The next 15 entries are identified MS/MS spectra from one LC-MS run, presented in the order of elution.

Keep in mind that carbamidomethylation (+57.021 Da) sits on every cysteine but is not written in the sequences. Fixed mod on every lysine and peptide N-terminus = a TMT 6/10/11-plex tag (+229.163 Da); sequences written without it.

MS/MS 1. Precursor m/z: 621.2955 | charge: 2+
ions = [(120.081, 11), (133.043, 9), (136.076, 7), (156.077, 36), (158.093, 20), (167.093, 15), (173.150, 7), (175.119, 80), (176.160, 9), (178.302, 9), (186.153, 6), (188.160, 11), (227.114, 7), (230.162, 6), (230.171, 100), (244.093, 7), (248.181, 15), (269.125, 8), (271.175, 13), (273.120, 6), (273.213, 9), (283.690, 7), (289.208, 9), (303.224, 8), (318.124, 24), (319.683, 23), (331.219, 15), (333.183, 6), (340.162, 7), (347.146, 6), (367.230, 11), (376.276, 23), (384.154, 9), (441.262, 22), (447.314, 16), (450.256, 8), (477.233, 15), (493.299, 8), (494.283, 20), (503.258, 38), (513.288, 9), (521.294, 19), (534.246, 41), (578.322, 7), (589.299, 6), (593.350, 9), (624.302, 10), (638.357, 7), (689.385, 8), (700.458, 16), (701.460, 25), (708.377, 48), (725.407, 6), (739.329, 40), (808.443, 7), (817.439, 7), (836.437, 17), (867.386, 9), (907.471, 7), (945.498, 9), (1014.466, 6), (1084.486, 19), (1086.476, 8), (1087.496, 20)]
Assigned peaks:
y1 175.12
y4 503.26
b2 477.23
b3 624.30
b4 739.33
b5 867.39
y1-NH3 158.09
a1 289.21
Imm-F 120.08
Imm-C(cam) 133.04
intact tag 230.17
Leading candidate: SCFDQAER
Chance of being right: 98%
Likely also present: TYVDQACR, charge 2, m/z 621.31; its peaks: b2 494.28, y4 534.25, b3 593.35, b4 708.38, b5 836.44, b6 907.47

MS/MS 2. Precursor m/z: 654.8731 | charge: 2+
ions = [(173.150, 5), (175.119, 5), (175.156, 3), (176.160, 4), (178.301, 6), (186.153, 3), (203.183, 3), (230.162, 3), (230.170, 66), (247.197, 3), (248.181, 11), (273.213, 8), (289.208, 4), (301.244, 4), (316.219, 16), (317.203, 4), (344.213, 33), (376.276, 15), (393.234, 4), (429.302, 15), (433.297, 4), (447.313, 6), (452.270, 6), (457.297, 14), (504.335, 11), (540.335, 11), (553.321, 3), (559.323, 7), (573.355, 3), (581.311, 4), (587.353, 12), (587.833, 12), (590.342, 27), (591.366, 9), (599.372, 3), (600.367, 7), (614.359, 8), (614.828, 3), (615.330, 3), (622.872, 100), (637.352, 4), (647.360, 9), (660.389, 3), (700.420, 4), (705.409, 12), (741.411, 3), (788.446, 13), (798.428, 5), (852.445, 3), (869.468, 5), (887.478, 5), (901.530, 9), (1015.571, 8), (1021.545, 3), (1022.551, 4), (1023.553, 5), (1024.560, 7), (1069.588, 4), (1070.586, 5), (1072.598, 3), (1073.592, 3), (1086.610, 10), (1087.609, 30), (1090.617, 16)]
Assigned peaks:
y1 376.28
y2 447.31
y3 504.34
y4 591.37
y5 705.41
y6 852.45
b1 344.21
b2 457.30
y4-H2O 573.36
y6-CH4SO 788.45
y7-CH4SO 901.53
b3-CH4SO 540.34
b5-CH4SO 741.41
b6-CH4SO 798.43
b7-CH4SO 869.47
a1 316.22
a2 429.30
precursor-CH4SO²⁺ 622.87
intact tag 230.17
Leading candidate: NLM(ox)NSGAK
Chance of being right: 99%

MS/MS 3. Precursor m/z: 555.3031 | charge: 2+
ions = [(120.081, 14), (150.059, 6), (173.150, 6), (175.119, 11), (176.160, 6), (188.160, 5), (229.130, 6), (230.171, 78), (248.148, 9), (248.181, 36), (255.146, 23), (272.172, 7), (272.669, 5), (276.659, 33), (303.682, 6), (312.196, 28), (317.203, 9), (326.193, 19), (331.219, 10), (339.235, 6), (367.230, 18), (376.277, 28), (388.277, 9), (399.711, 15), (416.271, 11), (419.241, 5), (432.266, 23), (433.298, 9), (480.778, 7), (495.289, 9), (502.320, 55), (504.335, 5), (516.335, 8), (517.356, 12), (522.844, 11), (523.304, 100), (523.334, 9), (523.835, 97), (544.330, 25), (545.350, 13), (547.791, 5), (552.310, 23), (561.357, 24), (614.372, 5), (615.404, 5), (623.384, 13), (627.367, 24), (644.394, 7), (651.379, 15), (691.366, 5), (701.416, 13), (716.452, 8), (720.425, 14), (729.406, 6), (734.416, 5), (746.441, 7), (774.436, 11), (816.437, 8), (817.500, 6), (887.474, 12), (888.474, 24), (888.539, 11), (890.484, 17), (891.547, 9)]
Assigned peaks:
y1 175.12
y2 272.17
y3 419.24
b1 317.20
b2 416.27
b3 544.33
b4 691.37
y2-NH3 255.15
y6-CH4SO 729.41
b4-CH4SO 627.37
b5-CH4SO 774.44
a2 388.28
a3 516.34
precursor-CH4SO²⁺ 523.30
Imm-F 120.08
intact tag 230.17
Leading candidate: SVQM(ox)FPR
Chance of being right: 90%

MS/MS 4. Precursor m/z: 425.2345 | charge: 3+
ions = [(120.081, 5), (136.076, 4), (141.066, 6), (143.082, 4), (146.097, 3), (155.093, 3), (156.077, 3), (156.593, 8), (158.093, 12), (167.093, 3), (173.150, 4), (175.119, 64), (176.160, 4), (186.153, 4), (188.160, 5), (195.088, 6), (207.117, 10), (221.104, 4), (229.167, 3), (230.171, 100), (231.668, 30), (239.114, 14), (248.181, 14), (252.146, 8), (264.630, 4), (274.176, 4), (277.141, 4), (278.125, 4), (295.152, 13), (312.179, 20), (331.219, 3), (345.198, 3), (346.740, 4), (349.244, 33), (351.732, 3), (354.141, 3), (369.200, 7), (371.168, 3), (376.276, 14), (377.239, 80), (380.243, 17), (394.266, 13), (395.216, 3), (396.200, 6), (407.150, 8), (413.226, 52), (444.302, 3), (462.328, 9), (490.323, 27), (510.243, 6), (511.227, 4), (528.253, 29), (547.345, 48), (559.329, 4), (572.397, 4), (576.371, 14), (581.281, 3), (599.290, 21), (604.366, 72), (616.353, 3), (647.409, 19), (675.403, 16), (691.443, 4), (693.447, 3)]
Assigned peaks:
y1 175.12
y2 312.18
y2²⁺ 156.59
y3 413.23
y3²⁺ 207.12
y4 528.25
y4²⁺ 264.63
y5 599.29
b1 377.24
b2 490.32
b3 547.35
b4 604.37
b5 675.40
y1-NH3 158.09
y2-NH3 295.15
y3-H2O 395.22
y3-NH3 396.20
y4-H2O 510.24
y4-NH3 511.23
y5-H2O 581.28
a1 349.24
a2 462.33
a4 576.37
a5 647.41
AA internal 143.08
TH-H2O internal 221.10
TH internal 239.11
DTH internal 354.14
Imm-F 120.08
intact tag 230.17
Leading candidate: FIGGAADTHR
Chance of being right: 99%

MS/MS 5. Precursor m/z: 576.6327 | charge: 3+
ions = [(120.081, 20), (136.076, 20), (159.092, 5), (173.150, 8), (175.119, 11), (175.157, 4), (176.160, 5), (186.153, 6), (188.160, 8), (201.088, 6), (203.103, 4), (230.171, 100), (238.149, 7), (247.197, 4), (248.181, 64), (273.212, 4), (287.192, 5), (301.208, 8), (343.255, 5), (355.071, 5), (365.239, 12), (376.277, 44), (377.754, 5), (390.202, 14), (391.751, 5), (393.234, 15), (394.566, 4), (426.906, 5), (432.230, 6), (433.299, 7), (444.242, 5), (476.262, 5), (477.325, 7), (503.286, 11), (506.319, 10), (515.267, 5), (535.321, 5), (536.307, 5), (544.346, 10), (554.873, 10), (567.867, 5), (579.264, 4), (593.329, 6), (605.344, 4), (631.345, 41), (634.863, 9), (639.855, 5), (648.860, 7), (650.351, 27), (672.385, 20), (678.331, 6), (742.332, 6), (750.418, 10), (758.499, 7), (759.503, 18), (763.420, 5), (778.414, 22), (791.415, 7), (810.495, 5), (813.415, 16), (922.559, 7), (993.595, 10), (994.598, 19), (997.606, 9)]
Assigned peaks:
y1 376.28
y2 536.31
y3 593.33
y4 650.35
y5 813.42
b1 390.20
b2 503.29
b3 631.35
b4 778.41
a4 750.42
Imm-F 120.08
Imm-Y 136.08
intact tag 230.17
Leading candidate: CIQFHYGGCK
Chance of being right: 99%

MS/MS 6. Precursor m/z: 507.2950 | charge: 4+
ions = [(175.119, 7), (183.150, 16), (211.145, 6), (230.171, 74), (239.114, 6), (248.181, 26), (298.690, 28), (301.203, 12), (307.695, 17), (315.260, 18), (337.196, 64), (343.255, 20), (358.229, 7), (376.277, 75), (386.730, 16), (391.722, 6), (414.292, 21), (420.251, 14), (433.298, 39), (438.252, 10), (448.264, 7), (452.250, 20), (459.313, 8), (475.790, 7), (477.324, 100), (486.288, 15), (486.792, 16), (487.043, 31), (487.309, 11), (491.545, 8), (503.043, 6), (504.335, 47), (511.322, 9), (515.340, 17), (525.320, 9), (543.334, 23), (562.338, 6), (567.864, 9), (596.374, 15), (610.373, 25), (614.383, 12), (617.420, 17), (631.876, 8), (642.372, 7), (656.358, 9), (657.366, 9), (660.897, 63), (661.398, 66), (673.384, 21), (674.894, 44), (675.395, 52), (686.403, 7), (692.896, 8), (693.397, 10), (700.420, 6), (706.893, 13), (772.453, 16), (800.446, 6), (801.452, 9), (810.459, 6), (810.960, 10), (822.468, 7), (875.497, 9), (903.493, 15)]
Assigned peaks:
y1 376.28
y2 477.32
y3 614.38
y3²⁺ 307.70
y5 800.45
y8²⁺ 562.34
b1 343.26
b2 414.29
b3 543.33
b6 903.49
b6²⁺ 452.25
b10²⁺ 642.37
b11²⁺ 706.89
y2-H2O 459.31
y3-H2O 596.37
y3-H2O²⁺ 298.69
y5-H2O²⁺ 391.72
y6-H2O²⁺ 448.26
y9-NH3²⁺ 631.88
b3-H2O 525.32
a1 315.26
a3 515.34
a6 875.50
precursor-NH3⁴⁺ 503.04
intact tag 230.17
Leading candidate: IAEM(ox)GRPILGEHTK
Chance of being right: 99%

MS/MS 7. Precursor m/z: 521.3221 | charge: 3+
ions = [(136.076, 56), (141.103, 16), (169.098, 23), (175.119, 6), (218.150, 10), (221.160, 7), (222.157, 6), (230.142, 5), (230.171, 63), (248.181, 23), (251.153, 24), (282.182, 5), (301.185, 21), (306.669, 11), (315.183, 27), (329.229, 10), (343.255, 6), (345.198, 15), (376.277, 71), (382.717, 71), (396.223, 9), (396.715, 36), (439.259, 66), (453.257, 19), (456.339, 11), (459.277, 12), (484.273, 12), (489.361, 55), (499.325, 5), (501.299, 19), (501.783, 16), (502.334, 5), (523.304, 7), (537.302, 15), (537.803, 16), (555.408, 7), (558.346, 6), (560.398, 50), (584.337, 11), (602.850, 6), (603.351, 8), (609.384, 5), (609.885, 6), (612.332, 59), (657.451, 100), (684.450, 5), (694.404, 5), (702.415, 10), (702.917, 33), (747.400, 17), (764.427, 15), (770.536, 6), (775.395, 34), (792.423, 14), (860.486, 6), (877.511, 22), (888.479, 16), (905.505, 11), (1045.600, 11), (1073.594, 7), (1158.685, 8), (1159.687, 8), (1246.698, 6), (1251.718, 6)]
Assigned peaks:
y1 376.28
y2 489.36
y3 560.40
y4 657.45
y4²⁺ 329.23
y5 770.54
y8²⁺ 609.38
b1 345.20
b2 501.30
b2²⁺ 251.15
b3²⁺ 315.18
b4 792.42
b4²⁺ 396.72
b5 905.51
b5²⁺ 453.26
b6²⁺ 501.78
b7 1073.59
b7²⁺ 537.30
b2-NH3 484.27
b3-NH3 612.33
b3-NH3²⁺ 306.67
b4-NH3 775.40
b5-NH3 888.48
a4 764.43
a5 877.51
a7 1045.60
PA-CO internal 141.10
PA internal 169.10
LPA internal 282.18
Imm-Y 136.08
intact tag 230.17
b7²⁺ M+1 537.80
y8²⁺ M+1 609.89
Leading candidate: DRQYLPALK
Chance of being right: 99%

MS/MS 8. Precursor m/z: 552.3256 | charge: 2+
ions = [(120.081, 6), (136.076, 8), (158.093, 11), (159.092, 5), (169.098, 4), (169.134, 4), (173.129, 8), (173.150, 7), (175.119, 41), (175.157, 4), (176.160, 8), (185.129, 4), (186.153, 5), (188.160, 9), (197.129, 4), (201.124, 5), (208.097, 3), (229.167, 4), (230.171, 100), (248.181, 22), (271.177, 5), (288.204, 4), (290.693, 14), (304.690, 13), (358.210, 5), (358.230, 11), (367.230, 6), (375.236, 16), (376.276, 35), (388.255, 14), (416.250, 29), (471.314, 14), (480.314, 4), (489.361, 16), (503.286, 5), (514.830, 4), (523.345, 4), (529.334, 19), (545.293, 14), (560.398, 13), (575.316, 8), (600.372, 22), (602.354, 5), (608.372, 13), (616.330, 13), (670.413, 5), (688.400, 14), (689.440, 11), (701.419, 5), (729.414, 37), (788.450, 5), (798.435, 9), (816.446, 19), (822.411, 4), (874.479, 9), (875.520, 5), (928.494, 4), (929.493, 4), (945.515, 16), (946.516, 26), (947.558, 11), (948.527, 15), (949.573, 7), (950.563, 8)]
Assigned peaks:
y1 175.12
y2 288.20
y3 375.24
y5 575.32
y6 688.40
b1 416.25
b2 529.33
b3 600.37
b4 729.41
b5 816.45
y1-NH3 158.09
y2-NH3 271.18
y3-NH3 358.21
b5-H2O 798.44
a1 388.26
a4 701.42
a5 788.45
Imm-W 159.09
intact tag 230.17
Leading candidate: WLAESIR
Chance of being right: 99%

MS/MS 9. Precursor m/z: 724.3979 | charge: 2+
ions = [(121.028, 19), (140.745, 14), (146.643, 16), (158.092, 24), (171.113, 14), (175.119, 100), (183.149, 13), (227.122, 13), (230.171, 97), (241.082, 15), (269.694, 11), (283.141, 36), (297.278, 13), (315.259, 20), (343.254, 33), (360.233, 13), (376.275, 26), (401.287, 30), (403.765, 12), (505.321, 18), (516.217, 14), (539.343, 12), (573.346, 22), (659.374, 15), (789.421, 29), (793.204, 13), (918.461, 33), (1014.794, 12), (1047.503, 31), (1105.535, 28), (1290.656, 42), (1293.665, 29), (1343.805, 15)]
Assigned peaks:
y1 175.12
y3 401.29
y5 659.37
y9 1105.54
b1 343.25
b3 573.35
b5 789.42
b6 918.46
b7 1047.50
y1-NH3 158.09
a1 315.26
intact tag 230.17
Leading candidate: LTESEEELLR
Chance of being right: 99%

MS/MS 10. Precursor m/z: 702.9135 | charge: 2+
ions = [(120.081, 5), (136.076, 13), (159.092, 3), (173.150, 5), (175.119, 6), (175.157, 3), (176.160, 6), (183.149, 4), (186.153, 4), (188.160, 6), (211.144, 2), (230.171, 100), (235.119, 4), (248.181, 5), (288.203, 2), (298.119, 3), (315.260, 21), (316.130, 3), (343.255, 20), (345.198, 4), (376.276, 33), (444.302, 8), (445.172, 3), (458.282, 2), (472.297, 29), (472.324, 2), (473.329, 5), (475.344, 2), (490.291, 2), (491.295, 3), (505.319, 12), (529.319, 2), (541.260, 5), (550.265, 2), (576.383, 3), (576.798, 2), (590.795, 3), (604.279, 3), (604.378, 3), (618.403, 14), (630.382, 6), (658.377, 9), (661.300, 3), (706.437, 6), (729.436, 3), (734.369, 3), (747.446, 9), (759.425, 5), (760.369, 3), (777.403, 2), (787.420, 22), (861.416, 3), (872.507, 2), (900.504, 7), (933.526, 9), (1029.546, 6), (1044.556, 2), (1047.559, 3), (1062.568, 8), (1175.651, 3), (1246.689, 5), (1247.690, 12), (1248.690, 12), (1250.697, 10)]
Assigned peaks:
y1 376.28
y2 505.32
y3 618.40
y4 747.45
y5 933.53
y6 1062.57
b1 343.26
b2 472.30
b3 658.38
b4 787.42
b5 900.50
b6 1029.55
y4-H2O 729.44
y6-H2O 1044.56
a1 315.26
a2 444.30
a3 630.38
a4 759.43
a5 872.51
EW-H2O internal 298.12
EW internal 316.13
EWE internal 445.17
Imm-W 159.09
intact tag 230.17
Leading candidate: IEWELEK
Chance of being right: 99%

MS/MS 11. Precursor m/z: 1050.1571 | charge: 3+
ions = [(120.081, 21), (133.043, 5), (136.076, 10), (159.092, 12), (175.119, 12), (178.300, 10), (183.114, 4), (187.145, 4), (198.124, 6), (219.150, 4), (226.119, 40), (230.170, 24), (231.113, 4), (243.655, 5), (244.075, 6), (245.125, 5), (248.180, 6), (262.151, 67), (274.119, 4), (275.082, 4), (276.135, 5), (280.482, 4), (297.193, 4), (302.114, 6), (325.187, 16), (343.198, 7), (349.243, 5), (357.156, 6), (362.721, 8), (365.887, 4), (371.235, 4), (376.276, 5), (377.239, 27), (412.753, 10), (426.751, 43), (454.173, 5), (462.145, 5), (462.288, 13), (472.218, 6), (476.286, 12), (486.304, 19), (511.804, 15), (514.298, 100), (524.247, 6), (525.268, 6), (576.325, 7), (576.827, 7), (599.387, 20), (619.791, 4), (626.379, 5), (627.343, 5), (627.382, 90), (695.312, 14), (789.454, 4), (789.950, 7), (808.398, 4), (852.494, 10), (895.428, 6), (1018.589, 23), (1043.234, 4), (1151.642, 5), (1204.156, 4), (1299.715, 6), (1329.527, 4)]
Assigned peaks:
y1 175.12
y2 262.15
y4 524.25
y6 695.31
y7 808.40
y8 895.43
y11 1329.53
b1 377.24
b2 514.30
b3 627.38
b4²⁺ 362.72
b5 852.49
b5²⁺ 426.75
b6²⁺ 476.29
b7²⁺ 511.80
b8 1151.64
b8²⁺ 576.33
y2-NH3 245.13
a1 349.24
a2 486.30
a3 599.39
PQ-CO internal 198.12
PQ internal 226.12
CN internal 275.08
PQV internal 325.19
PQVAE internal 525.27
Imm-F 120.08
Imm-C(cam) 133.04
Imm-Y 136.08
intact tag 230.17
b8²⁺ M+1 576.83
Leading candidate: FHIPQVAEFYGATECNCSLGNFDSR
Chance of being right: 99%

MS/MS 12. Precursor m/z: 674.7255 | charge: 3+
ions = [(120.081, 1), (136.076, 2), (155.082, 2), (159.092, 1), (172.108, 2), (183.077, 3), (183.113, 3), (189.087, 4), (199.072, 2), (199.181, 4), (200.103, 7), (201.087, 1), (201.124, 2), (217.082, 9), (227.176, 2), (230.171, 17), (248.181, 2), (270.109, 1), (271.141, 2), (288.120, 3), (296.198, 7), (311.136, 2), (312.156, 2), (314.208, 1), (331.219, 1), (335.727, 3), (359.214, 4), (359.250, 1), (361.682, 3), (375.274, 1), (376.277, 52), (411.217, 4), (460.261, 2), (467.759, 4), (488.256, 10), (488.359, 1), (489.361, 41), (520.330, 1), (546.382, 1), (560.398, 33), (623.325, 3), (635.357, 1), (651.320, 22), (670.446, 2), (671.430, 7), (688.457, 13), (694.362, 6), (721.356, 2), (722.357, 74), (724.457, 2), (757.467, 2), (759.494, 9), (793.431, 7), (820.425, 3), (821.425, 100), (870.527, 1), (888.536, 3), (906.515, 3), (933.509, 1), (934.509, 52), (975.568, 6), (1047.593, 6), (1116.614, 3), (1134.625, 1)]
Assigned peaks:
y1 376.28
y2 489.36
y3 560.40
y4 688.46
y5 759.49
y6 888.54
y7 975.57
b1 359.21
b2 488.26
b3 651.32
b4 722.36
b5 821.43
b6 934.51
b7 1047.59
b8 1134.63
y1-NH3 359.25
y4-H2O 670.45
y4-NH3 671.43
y6-H2O 870.53
b8-H2O 1116.61
a1 331.22
a2 460.26
a3 623.33
a4 694.36
a5 793.43
a6 906.52
AQ-CO internal 172.11
EA-H2O internal 183.08
IS-H2O internal 183.11
SE-CO internal 189.09
SE-H2O internal 199.07
LI-CO internal 199.18
AQ internal 200.10
EA internal 201.09
IS internal 201.12
SE internal 217.08
LI internal 227.18
SEA-H2O internal 270.11
AQA internal 271.14
SEA internal 288.12
LIS-H2O internal 296.20
LIS internal 314.21
Imm-Y 136.08
intact tag 230.17
Leading candidate: EEYAVLISEAQAIK
Chance of being right: 99%

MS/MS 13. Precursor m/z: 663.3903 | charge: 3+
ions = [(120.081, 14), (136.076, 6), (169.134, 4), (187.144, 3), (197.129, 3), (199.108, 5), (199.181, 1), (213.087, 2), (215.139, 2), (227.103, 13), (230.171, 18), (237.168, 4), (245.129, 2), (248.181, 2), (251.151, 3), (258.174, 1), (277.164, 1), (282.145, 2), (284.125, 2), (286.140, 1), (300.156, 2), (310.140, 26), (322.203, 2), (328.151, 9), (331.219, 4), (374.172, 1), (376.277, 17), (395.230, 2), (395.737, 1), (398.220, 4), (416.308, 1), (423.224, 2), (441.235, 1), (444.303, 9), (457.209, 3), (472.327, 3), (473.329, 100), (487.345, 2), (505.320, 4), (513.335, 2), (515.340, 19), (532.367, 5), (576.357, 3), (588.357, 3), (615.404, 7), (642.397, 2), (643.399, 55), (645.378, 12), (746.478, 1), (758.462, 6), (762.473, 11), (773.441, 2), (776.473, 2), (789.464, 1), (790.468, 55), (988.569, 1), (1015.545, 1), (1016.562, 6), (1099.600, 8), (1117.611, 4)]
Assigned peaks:
y1 376.28
y2 473.33
y2²⁺ 237.17
y3 588.36
y4 645.38
y5 758.46
b1 331.22
b2 444.30
b3 515.34
b4 643.40
b5 790.47
b7 1016.56
b8 1117.61
b5-NH3 773.44
b8-H2O 1099.60
a2 416.31
a3 487.35
a4 615.40
a5 762.47
a7 988.57
TL-CO internal 187.14
TL-H2O internal 197.13
PE-CO internal 199.11
DP internal 213.09
TL internal 215.14
PE internal 227.10
FP internal 245.13
LGD internal 286.14
PET-H2O internal 310.14
PET internal 328.15
FPE internal 374.17
PETL internal 441.24
Imm-F 120.08
intact tag 230.17
Leading candidate: TLAQFPETLLGDPK
Chance of being right: 99%

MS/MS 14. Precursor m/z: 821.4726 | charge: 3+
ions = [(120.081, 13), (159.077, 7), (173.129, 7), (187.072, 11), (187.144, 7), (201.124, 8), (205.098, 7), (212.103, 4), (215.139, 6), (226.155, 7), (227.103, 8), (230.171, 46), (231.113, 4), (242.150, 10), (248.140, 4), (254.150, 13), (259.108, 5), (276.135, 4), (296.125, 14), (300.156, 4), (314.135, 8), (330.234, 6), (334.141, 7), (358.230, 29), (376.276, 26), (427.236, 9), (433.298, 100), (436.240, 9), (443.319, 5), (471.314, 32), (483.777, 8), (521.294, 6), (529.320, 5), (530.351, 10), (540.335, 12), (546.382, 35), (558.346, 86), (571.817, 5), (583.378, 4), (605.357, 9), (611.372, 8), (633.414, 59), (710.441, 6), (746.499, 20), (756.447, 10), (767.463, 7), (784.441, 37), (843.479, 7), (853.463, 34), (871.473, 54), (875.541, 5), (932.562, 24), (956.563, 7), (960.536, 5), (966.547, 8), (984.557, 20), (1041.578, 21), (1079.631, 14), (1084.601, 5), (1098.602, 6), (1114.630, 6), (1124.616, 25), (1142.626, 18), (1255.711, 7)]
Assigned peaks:
y1 376.28
y2 433.30
y3 546.38
y4 633.41
y5 746.50
y6 875.54
y7 932.56
y8 1079.63
b1 358.23
b2 471.31
b3 558.35
b5 784.44
b6 871.47
b7 984.56
b8 1041.58
b9 1142.63
b10 1255.71
b3-H2O 540.34
b6-H2O 853.46
b7-H2O 966.55
b9-H2O 1124.62
a1 330.23
a2 443.32
a3 530.35
a5 756.45
a6 843.48
a7 956.56
a9 1114.63
GT internal 159.08
LS-CO internal 173.13
GE internal 187.07
TL-CO internal 187.14
LS internal 201.12
FG internal 205.10
TL internal 215.14
PE internal 227.10
LQ internal 242.15
QF-CO internal 248.14
QF internal 276.14
SPE-H2O internal 296.13
GEL internal 300.16
SPE internal 314.14
FGE internal 334.14
Imm-F 120.08
intact tag 230.17
Leading candidate: QLSPESLGTLQFGELSLGK
Chance of being right: 99%
Likely also present: GPNIVGPYGILQPFADAM(ox)K, charge 3, m/z 821.46; its peaks: b4 611.37, b5 710.44, b6 767.46, b9 1084.60

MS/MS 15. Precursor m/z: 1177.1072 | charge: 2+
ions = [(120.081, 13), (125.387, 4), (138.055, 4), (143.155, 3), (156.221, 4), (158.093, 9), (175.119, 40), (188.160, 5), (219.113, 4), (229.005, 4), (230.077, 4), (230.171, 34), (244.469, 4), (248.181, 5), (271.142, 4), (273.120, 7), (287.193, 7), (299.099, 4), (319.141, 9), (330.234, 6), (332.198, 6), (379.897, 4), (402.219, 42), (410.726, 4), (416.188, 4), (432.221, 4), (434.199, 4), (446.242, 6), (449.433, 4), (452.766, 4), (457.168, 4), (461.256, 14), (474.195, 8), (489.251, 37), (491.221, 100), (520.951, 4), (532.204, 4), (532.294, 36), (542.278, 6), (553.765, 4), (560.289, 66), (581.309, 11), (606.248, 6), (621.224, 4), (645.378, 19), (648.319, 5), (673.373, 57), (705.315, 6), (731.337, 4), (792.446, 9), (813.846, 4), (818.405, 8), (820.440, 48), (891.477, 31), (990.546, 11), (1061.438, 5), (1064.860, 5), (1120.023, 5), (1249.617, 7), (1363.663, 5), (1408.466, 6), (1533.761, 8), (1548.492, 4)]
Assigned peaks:
y1 175.12
y4 434.20
y5 491.22
y6 606.25
y7 705.32
y8 818.41
y12 1249.62
y13 1363.66
y15 1533.76
b1 287.19
b2 402.22
b3 489.25
b4 560.29
b5 673.37
b6 820.44
b7 891.48
b8 990.55
y1-NH3 158.09
y2-NH3 273.12
y4-H2O 416.19
y5-NH3 474.20
b4-H2O 542.28
a3 461.26
a4 532.29
a5 645.38
a6 792.45
FA internal 219.11
DGG internal 230.08
VNG internal 271.14
NGF internal 319.14
ALF internal 332.20
FAVN internal 432.22
Imm-F 120.08
intact tag 230.17
Leading candidate: GDSALFAVNGFNILVDGGSDR
Chance of being right: 99%

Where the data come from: The sample originates from Mus musculus. Triton X-100 insoluble spinal cord fraction, EasyPep trypsin/Lys-C digestion, TMT labelling, pooled, high-pH reversed-phase fractionation into 8 fractions, 135 min nanoLC gradient, Orbitrap Fusion Lumos, MS2 at 50k resolution. Experimental condition: material: spinal cord, Triton X-100 insoluble fraction; extract: 0.5% Triton X-100 insoluble fraction. For digestion, trypsin was used. The data come from Orbitrap Fusion Lumos.